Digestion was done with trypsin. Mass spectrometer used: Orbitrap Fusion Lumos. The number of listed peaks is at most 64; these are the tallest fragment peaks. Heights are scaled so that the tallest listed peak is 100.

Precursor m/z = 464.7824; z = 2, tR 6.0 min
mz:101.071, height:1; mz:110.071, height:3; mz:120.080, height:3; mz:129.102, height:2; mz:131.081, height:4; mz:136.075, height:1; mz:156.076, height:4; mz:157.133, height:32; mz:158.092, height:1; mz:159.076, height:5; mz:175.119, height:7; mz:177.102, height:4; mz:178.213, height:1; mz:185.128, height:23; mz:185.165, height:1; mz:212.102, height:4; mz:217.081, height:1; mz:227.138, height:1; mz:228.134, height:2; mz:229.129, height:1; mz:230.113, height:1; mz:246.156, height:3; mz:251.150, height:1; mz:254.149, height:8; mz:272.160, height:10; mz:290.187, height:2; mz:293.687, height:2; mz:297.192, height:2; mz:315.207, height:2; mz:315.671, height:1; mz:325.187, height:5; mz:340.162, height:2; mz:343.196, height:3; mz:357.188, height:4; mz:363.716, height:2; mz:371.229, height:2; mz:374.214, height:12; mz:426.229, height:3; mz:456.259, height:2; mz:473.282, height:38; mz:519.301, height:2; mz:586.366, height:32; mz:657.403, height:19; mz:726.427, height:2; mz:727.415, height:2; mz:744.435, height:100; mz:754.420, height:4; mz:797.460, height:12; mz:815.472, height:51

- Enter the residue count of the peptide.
  The peptide has 9 residues.

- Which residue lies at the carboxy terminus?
  The residue is arginine (R).

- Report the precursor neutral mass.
  It is 927.550 Da, since (m/z − 1.00728) × 2 gives that value.

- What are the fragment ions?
  744.435 y7 | 815.472 y8 | 473.282 y4 | 157.133 a2 | 586.366 y5 | 185.128 b2 | 657.403 y6 | 797.460 y8-H2O | 374.214 y3 | 272.160 b3 | 254.149 b3-H2O | 175.119 y1 | 325.187 b4-H2O | 159.076 internal AS | 131.081 internal AS-CO | 357.188 y3-NH3 | 212.102 internal ASA-H2O | 343.196 b4 | 246.156 y2 | 456.259 y4-NH3 | 293.687 y5(2+) | 727.415 y7-NH3 | 228.134 internal VQ | 363.716 y7-H2O(2+) | 726.427 y7-H2O | 371.229 internal SAIV | 101.071 immonium Q | 230.113 internal ASA | 158.092 y1-NH3 | 229.129 y2-NH3

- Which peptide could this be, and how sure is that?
  IASAIVQAR
Reliability: 99%

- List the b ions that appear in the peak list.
  b2, b3 and b4.